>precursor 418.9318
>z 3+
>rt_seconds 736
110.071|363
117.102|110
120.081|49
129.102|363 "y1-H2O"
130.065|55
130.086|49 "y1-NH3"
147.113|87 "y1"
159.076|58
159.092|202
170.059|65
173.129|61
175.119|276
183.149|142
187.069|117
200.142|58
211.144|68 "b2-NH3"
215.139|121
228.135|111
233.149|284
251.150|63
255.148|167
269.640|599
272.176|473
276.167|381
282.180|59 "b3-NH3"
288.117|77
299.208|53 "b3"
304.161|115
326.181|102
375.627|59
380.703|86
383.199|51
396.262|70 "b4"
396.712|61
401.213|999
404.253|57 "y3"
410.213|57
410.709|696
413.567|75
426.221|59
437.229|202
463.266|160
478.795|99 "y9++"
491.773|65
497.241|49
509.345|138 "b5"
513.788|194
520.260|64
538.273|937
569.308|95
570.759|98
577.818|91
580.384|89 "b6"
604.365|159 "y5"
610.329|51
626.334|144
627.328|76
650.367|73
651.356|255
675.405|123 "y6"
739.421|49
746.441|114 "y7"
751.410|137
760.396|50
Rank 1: KVAPLAASLKEK (confidence 90%)
PTMs: none
Monoisotopic mass: 1253.7707 Da
Error: +2.3 ppm
Cleavages seen: 7 of 11
Protein's organism: Akkermansia muciniphila
Measured neutral mass: 1253.774 Da
Stretches of unproven order: K1-A3, S8-L9, K10-E11

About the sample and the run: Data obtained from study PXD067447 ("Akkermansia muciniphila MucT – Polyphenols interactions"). The sample material stems from Akkermansia muciniphila ATCC BAA-835. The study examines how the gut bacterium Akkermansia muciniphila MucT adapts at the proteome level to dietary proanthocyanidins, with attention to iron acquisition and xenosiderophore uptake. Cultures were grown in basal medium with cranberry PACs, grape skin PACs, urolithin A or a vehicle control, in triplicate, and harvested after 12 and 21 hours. Sample details: strain: MucT (ATCC BAA-835); material: cells; medium: basal medium; treatment: vehicle control; time: 12 h. Cleaved with trypsin. For these measurements the instrument was Orbitrap Exploris 480 and fragmentation was done by HCD.